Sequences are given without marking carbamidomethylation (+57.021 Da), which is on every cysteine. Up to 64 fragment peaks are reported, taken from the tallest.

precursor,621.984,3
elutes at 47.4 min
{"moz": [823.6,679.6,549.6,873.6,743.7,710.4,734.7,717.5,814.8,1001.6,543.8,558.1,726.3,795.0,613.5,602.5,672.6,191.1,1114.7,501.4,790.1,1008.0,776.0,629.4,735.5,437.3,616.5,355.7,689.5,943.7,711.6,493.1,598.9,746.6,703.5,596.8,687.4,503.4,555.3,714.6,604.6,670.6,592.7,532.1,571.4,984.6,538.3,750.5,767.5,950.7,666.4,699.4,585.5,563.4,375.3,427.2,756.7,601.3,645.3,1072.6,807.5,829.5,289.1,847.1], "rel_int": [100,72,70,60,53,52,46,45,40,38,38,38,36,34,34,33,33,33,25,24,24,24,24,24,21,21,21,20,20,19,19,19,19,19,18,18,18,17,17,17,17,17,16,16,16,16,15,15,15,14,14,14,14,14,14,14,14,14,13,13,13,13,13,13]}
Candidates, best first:
* AFCQNELQGVDVKTVR | 99%
Share of listed intensity explained: 45%
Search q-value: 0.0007
Protein: Xin actin-binding repeat-containing protein 1 (XIRP1, A0A6J0URV4)
Position in protein: 695-710
Residues whose order the peaks leave open: A1-F2, N5-E6, G9-V10, T14-R16
Ion assignments: y14++ = 823.6 | y12++ = 679.6 | y14+++ = 549.6 | y8 = 873.6 | y13++ = 743.7 | y6 = 717.5 | y9 = 1001.6 | y10++ = 558.1 | y5 = 602.5 | b12-H2O++ = 672.6 | a2 = 191.1 | y10 = 1114.7 | y9++ = 501.4 | y8++ = 437.3 | y4 = 503.4 | y12-H2O++ = 670.6 | y9-NH3 = 984.6 | b6 = 750.5 | y6-H2O = 699.4 | y5-NH3 = 585.5 | y3 = 375.3

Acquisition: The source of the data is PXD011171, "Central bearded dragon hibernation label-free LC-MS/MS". Source organism: Pogona vitticeps. The protease used was trypsin. The peptides were measured on Orbitrap Fusion Lumos. The fragment scans are low resolution (about ±0.5 m/z).